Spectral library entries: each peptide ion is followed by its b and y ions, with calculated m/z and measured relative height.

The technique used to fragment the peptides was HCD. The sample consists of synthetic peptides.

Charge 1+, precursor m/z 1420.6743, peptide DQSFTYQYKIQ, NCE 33
{147.076, 231} y_1
{244.093, 1000} b_2
{260.160, 492} y_2
{331.125, 605} b_3
{388.255, 985} y_3
{478.193, 173} b_4
{551.319, 687} y_4
{579.241, 656} b_5
{679.377, 232} y_5
{742.304, 336} b_6
{842.441, 107} y_6
{870.363, 221} b_7
{943.488, 59} y_7
{1033.426, 166} b_8

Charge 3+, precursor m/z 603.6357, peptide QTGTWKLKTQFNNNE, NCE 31
{148.060, 1000} y_1
{230.114, 451} b_2
{262.103, 233} y_2
{376.146, 83} y_3
{388.183, 50} b_4
{522.795, 31} b_9^2+
{660.359, 134} b_11^2+
{717.380, 199} b_12^2+
{790.397, 90} y_13^2+
{840.921, 54} y_14^2+
{1107.543, 36} y_9

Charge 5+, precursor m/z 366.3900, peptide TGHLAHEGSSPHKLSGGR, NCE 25
{284.500, 305} y_8^3+
{289.162, 775} y_3
{296.135, 355} b_3
{309.190, 343} y_6^2+
{376.194, 867} y_4
{377.720, 693} y_7^2+
{409.219, 185} b_4
{426.246, 630} y_8^2+
{447.222, 270} b_13^3+
{450.229, 331} y_13^3+
{469.762, 246} y_9^2+
{489.278, 1000} y_5
{511.602, 197} y_15^3+
{541.789, 199} y_11^2+
{617.373, 226} y_6

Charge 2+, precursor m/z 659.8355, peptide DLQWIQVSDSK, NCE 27
{147.113, 35} y_1
{229.118, 310} b_2
{234.145, 125} y_2
{349.172, 98} y_3
{357.177, 464} b_3
{388.711, 29} y_7^2+
{436.204, 311} y_4
{481.751, 8} y_8^2+
{535.272, 224} y_5
{543.256, 249} b_4
{545.780, 114} y_9^2+
{602.322, 6} y_10^2+
{656.340, 72} b_5
{663.331, 481} y_6
{776.415, 672} y_7
{784.399, 23} b_6
{883.467, 40} b_7
{962.494, 1000} y_8
{970.499, 6} b_8
{1090.553, 187} y_9

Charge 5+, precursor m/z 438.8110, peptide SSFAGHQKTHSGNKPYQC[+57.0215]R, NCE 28
{175.071, 421} b_2
{335.150, 86} y_2
{362.166, 476} y_5^2+
{416.196, 135} y_10^3+
{426.213, 110} y_6^2+
{449.879, 120} y_11^3+
{463.208, 202} y_3
{492.577, 121} y_12^3+
{511.745, 213} y_8^2+
{522.259, 238} b_15^3+
{535.263, 658} y_13^3+
{555.261, 524} y_9^2+
{580.950, 196} y_14^3+
{599.957, 806} y_15^3+
{623.636, 1000} y_16^3+
{623.791, 174} y_10^2+
{626.271, 209} y_4
{674.315, 194} y_11^2+
{723.324, 694} y_5
{738.362, 81} y_12^2+
{802.392, 157} y_13^2+

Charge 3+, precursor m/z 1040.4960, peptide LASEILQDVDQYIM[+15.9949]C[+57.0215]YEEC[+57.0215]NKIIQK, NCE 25
{147.113, 62} y_1
{185.128, 466} b_2
{272.160, 186} b_3
{275.171, 226} y_2
{388.255, 149} y_3
{401.203, 1000} b_4
{514.287, 967} b_5
{627.371, 331} b_6
{742.847, 79} y_11^2+
{755.430, 194} b_7
{816.365, 189} y_12^2+
{870.457, 155} b_8
{872.907, 88} y_13^2+
{969.525, 80} b_9
{1018.468, 180} y_15^2+
{1032.551, 225} y_8
{1075.981, 429} y_16^2+
{1125.516, 304} y_17^2+
{1183.029, 727} y_18^2+
{1247.058, 671} y_19^2+
{1303.600, 817} y_20^2+
{1360.142, 179} y_21^2+

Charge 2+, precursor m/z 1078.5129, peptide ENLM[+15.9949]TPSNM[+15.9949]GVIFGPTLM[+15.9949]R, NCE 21
{175.119, 93} y_1
{244.093, 31} b_2
{322.154, 134} y_2
{357.177, 72} b_3
{435.238, 62} y_3
{504.212, 196} b_4
{536.286, 11} y_4
{605.260, 392} b_5
{633.339, 284} y_5
{690.360, 1000} y_6
{776.387, 357} y_14^2+
{789.345, 22} b_7
{826.910, 212} y_15^2+
{837.429, 793} y_7
{900.428, 157} y_16^2+
{903.388, 45} b_8
{950.513, 611} y_8
{956.970, 197} y_17^2+
{1013.992, 18} y_18^2+
{1049.581, 33} y_9
{1106.603, 185} y_10
{1206.513, 193} b_11
{1253.638, 101} y_11
{1319.597, 169} b_12
{1367.681, 53} y_12
{1454.713, 37} y_13
{1466.665, 181} b_13
{1523.687, 43} b_14
{1551.766, 667} y_14
{1652.813, 130} y_15
{1799.849, 18} y_16
{1834.871, 23} b_17
{1981.907, 13} b_18

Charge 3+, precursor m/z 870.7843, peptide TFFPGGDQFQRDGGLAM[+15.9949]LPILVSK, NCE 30
{147.113, 62} y_1
{234.145, 260} y_2
{249.123, 1000} b_2
{333.213, 120} y_3
{396.192, 119} b_3
{446.297, 124} y_4
{494.299, 25} y_9^2+
{656.434, 280} y_6
{769.518, 67} y_7
{880.990, 39} y_16^2+
{945.019, 110} y_17^2+
{987.591, 67} y_9
{1031.043, 88} y_19^2+
{1059.554, 170} y_20^2+
{1108.081, 759} y_21^2+
{1181.615, 165} y_22^2+

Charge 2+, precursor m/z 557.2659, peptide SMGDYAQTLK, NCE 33
{147.113, 139} y_1
{219.080, 333} b_2
{260.197, 39} y_2
{276.101, 50} b_3
{361.245, 129} y_3
{391.128, 38} b_4
{489.303, 70} y_4
{513.750, 13} y_9^2+
{560.340, 158} y_5
{723.404, 225} y_6
{753.287, 10} b_7
{838.430, 93} y_7
{895.452, 1000} y_8
{1026.492, 16} y_9